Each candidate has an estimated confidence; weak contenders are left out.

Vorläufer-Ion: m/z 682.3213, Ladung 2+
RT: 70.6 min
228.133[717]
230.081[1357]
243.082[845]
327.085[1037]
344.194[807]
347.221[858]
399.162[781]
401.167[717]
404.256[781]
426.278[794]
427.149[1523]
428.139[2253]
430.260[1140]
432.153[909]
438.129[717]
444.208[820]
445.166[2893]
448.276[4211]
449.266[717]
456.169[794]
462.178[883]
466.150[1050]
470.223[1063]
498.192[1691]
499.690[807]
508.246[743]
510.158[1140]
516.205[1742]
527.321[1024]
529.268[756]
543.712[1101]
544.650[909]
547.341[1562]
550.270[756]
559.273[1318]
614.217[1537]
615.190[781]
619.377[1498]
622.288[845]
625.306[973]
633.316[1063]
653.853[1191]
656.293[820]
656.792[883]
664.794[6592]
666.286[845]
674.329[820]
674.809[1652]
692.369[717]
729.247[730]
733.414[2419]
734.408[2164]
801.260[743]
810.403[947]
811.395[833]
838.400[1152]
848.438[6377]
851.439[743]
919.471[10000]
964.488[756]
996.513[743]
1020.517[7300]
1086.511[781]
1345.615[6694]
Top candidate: DNNTADDAVTTVK
Certainty: 99%
Chemical formula: C54H90N16O25; Error: +1.3 ppm; Intensity explained: 45%; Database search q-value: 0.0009; Peptide ends: one end was not made by the enzyme; Order not fixed by the main ion series: D1-N2, D7-A8, T10-K13
Peak assignments: b(2) at 230.081 | DDAV internal at 401.167 | b(4)-H2O at 427.149 | b(4)-NH3 at 428.139 | y(4)-H2O at 430.260 | b(4) at 445.166 | y(4) at 448.276 | b(5)-H2O at 498.192 | b(5) at 516.205 | y(5) at 547.341 | y(11)-NH3++ at 559.273 | y(7) at 733.414 | y(8) at 848.438 | y(9) at 919.471 | y(10) at 1020.517

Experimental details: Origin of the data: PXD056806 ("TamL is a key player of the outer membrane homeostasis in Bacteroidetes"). Origin (species): Flavobacterium johnsoniae. Recorded for this sample: medium: CYE medium. Digest: trypsin. Data acquired on timsTOF Pro.